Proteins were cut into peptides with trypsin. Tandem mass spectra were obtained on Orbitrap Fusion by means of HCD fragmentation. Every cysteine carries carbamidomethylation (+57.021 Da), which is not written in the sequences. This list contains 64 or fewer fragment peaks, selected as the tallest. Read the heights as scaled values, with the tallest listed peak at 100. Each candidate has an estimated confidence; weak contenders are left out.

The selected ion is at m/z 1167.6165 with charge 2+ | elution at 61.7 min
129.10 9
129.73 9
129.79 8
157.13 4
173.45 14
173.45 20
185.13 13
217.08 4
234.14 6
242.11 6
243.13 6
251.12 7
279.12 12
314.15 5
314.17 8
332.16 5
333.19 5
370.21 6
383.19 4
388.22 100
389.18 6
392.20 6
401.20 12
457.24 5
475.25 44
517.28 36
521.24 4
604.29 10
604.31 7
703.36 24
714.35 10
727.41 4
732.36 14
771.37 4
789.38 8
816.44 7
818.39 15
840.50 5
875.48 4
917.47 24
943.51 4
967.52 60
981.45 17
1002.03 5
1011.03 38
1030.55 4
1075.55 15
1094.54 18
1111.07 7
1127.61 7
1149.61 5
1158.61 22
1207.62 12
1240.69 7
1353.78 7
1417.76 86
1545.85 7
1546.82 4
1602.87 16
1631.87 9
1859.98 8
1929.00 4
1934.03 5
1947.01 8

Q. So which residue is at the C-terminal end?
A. Lysine, symbol K.

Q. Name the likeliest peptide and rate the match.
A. LAESPSFGKPIILYDVESPGSK, very high

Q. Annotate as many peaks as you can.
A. y1-H2O (129.10); a2 (157.13); b2 (185.13); internal ES (217.08); y2 (234.14); internal SPG (242.11); internal PSF-H2O (314.15); b3 (314.17); internal PSF (332.16); internal FGK (333.19); y4-H2O (370.21); b4-H2O (383.19); y4 (388.22); internal PSFG (389.18); b4 (401.20); y5-H2O (457.24); y5 (475.25); internal PSFGK (517.28); y6 (604.29); y11++ (604.31); y7 (703.36); b7-H2O (714.35); b7 (732.36); b8-H2O (771.37); b8 (789.38); b15++ (816.44); y8 (818.39); y16++ (875.48); b9 (917.47); y18++ (967.52); y9 (981.45); y19-H2O++ (1002.03); y19++ (1011.03); y20++ (1075.55); y10 (1094.54); y21++ (1111.07); b11 (1127.61); p-H2O++ (1158.61); y11 (1207.62); b12 (1240.69); b13 (1353.78); y13 (1417.76); y14 (1545.85); y15 (1602.87); b15 (1631.87); b17 (1859.98); b18-H2O (1929.00); y18 (1934.03); b18 (1947.01)

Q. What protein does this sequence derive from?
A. Sporulation initiation inhibitor Soj (CFH80_03005, A0A2D3WCJ2, Sulfurospirillum cavolei), residues 228 to 249; the same sequence is also encoded elsewhere (other genes: 1).